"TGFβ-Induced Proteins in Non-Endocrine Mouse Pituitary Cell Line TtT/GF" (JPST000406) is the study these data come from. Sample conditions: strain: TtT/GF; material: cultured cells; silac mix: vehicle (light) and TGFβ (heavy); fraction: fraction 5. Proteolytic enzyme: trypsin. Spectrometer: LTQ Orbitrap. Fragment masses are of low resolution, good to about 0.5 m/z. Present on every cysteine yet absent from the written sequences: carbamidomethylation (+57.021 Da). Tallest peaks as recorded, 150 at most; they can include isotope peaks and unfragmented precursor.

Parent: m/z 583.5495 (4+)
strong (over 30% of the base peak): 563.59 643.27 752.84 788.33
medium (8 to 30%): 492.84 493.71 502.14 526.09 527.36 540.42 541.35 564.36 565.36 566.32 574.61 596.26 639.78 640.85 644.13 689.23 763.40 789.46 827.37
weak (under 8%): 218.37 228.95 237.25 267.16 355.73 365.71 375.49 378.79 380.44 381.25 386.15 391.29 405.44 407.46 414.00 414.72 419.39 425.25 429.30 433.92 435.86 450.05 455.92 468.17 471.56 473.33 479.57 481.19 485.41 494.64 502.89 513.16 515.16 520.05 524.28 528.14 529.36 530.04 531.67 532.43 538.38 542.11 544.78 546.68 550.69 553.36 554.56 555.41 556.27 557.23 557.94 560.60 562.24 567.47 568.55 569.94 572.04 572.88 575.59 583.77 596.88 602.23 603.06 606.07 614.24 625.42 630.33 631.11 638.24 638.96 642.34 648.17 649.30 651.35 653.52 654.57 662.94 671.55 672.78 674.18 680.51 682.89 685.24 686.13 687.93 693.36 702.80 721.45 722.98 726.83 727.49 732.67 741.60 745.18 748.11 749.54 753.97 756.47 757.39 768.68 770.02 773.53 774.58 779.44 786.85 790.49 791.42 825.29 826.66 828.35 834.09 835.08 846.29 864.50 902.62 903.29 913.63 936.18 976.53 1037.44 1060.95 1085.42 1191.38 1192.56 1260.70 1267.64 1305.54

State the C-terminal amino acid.
Lysine, written K.

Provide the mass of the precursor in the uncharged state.
2330.169 Da; that is (m/z − 1.00728) times 4.

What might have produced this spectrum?
FVHSENQHLVSPEALDFLDK[Label:13C(6)]
ID confidence: 0.99

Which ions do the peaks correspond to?
381.25  y(3)
643.27  y(5)
756.47  y(6)
827.37  y(7)
527.36  y(9)++
596.26  b(10)++
639.78  b(11)++
752.84  b(13)++
502.14  b(13)+++
788.33  b(14)++
526.09  b(14)+++
563.59  b(15)+++
644.13  y(5) isotope
828.35  y(7) isotope

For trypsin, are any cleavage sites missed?
None were missed.

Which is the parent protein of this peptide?
Casein kinase II subunit alpha (Csnk2a1, Q60737), residues 284 to 303.

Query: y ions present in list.
y3, y5, y6, y7 and y9.